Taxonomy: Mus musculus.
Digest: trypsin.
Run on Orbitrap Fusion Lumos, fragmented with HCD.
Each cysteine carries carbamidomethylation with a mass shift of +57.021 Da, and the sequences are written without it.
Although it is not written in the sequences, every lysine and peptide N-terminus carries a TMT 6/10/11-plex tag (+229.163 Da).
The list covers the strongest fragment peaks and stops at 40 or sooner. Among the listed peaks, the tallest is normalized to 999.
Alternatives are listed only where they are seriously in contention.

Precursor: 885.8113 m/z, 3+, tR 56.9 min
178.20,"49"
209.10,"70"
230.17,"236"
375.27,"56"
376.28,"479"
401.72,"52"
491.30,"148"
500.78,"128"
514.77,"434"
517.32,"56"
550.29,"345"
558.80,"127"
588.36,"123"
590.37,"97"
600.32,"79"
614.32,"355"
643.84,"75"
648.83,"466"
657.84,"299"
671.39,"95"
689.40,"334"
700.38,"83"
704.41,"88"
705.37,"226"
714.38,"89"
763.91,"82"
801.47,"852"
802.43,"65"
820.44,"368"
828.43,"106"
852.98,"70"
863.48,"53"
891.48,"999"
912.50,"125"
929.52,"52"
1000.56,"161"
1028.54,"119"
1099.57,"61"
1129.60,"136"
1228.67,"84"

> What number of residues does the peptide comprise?
21 residues.

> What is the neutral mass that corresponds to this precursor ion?
The expression (m/z − 1.00728) × 3 evaluates to 2654.412 Da.

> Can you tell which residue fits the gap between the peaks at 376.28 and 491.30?
Subtraction gives 115.02, which matches the residue mass of aspartate (D) (115.03).

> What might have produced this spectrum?
SSLATMAHAQSLVEAQPNVDK (0.99)

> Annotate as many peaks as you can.
int. AH 209.10, intact tag 230.17, y1 376.28, y2 491.30, b8 2+ 514.77, b3 517.32, b9 2+ 550.29, b4 588.36, y3 590.37, b10 2+ 614.32, b11-H2O 2+ 648.83, b11 2+ 657.84, b5 689.40, y4 704.41, b12-H2O 2+ 705.37, b12 2+ 714.38, b13 2+ 763.91, y5 801.47, b6-H2O 802.43, b6 820.44, b14 2+ 828.43, a7 863.48, b7 891.48, y6-NH3 912.50, y6 929.52, y7 1000.56, b8 1028.54, b9 1099.57, y8 1129.60, y9 1228.67

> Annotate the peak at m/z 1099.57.
mz=1099.57; ion=b9; description=the first 9 residues (SSLATMAHA), charge 1+

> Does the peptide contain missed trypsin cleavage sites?
It has none.

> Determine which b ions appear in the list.
b3, b4, b5, b6, b7, b8, b9, b10, b11, b12, b13 and b14.